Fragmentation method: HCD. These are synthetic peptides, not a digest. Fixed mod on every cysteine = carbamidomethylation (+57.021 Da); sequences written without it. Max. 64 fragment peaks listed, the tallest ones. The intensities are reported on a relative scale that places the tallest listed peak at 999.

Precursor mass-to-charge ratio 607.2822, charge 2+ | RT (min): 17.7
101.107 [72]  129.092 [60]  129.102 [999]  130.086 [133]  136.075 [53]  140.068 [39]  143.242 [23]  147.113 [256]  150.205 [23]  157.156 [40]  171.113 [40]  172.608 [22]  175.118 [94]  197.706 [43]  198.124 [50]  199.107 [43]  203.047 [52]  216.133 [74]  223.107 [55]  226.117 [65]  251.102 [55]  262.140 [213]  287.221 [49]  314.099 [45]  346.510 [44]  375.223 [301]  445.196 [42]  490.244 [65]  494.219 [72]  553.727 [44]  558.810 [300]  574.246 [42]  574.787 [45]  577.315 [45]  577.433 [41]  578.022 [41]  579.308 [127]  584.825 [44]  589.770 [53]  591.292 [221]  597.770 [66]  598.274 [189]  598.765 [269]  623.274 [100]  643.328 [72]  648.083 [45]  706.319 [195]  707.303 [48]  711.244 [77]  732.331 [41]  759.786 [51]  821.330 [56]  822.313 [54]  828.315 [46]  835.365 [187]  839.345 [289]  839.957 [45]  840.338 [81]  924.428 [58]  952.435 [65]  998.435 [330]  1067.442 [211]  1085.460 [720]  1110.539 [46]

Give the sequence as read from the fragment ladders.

The uncharged mass of the precursor at m/z 607.2822 (2+) is 1212.550 Da.

y series, C-terminal end first, starting from the mass of water plus a proton (19.018):
y1 147.113: +128.095 = K
y2 262.140: +115.027 = D
y3 375.223: +113.083 = L/I
y4 490.244: +115.021 = D
y5 591.292: +101.048 = T
y6 706.319: +115.027 = D
y7 835.365: +129.046 = E
y8 998.435: +163.070 = Y
y9 1085.460: +87.025 = S
From the end of the y ladder to the whole peptide (MH+): 128.10 = K

Start at 1.007 (a proton) and follow the b series from the N-terminus:
b2 216.133: +215.126 = maybe K + S; order not shown
b(n) 623.274: +407.141 = unidentified residues
b(n) 839.345: +216.071 = maybe D + T, or E + S; order not shown
b(n) 952.435: +113.090 = L/I
b(n) 1067.442: +115.007 = D
Step from the final b ion to the whole peptide (MH+ - H2O): 128.10 = K

Peptide: KSYEDTDLDK | calculated mass: 1212.551 Da. Telling L from I takes more than these masses.

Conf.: very strong, 99%
Marked peaks: {"a1": 101.107, "y1-18": 129.102, "y1-17": 130.086, "imm. Y": 136.075, "y1": 147.113, "b2-18": 198.124, "b2-17": 199.107, "b2": 216.133, "int(SY-28)": 223.107, "int(SY)": 251.102, "y2": 262.140, "y3": 375.223, "y4": 490.244, "y5": 591.292, "parent-18^2+": 598.274, "parent-17^2+": 598.765, "b5": 623.274, "y6": 706.319, "b7-18": 821.330, "b7-17": 822.313, "y7": 835.365, "b7": 839.345, "a8": 924.428, "b8": 952.435, "y8": 998.435, "b9": 1067.442, "y9": 1085.460}